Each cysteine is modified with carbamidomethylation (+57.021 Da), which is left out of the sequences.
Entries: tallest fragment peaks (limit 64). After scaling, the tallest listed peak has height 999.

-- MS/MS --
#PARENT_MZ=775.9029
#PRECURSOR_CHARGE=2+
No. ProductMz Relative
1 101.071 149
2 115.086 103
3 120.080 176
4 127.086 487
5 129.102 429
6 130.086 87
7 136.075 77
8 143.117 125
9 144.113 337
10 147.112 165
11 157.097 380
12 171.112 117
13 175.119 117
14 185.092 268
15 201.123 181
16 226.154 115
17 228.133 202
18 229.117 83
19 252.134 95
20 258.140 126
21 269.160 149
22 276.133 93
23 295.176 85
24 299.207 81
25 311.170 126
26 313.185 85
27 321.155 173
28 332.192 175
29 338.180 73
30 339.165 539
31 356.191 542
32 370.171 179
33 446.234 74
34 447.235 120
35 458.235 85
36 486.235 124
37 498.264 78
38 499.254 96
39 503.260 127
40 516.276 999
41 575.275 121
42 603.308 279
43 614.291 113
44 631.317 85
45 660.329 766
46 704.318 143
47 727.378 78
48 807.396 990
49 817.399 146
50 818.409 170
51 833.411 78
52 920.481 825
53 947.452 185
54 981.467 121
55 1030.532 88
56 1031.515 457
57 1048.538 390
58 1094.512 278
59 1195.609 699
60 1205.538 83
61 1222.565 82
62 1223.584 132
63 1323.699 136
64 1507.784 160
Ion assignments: 147.11: y1 +K, 332.19: y3 +GQ, 516.28: y5 +PS, 603.31: y6 +S, 660.33: y7 +G, 807.40: y8 +F, 920.48: y9 +L, 1048.54: y10 +Q, 1195.61: y11 +F, 185.09: b2 +SP, 356.19: b3 +K[Carbamyl], 503.26: b4 +F, 631.32: b5 +Q, 446.23: b7^2 +LF, 129.10: y1-H2O, 130.09: y1-NH3, 258.14: y2-NH3, 498.26: y5-H2O, 499.25: y5-NH3, 1030.53: y10-H2O, 1031.52: y10-NH3, 338.18: b3-H2O, 339.17: b3-NH3, 486.24: b4-NH3, 614.29: b5-NH3, 727.38: b6-NH3, 157.10: a2, 269.16: PK[Carbamyl] internal, 276.13: FQ internal, 370.17: PSGQ internal, 447.24: K[Carbamyl]FQ internal, 101.07: immonium Q, 120.08: immonium F
Peptide: SPK[Carbamyl]FQLFGSPSGQK (50%); [Carbamyl]-SPKFQLFGSPSGQK (40%)
The doubt is over which residue is modified.
Protein: Lactotransferrin (LTF, P02788); Protein positions: 302-315; Taxon: Homo sapiens; Neutral mass: 1549.791 Da

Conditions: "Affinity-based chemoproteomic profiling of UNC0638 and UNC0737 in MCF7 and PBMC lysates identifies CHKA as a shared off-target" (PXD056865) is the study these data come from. Derived from Homo sapiens. Sample details: strain: peripheral blood mononuclear cells; material: whole cell lysate; extract: affinity pull-down on immobilised UNC0965 (biotinylated UNC0638). The digestion used trypsin. Note that the instrument was Q Exactive. Note that fragments of known charge are reported as if singly charged.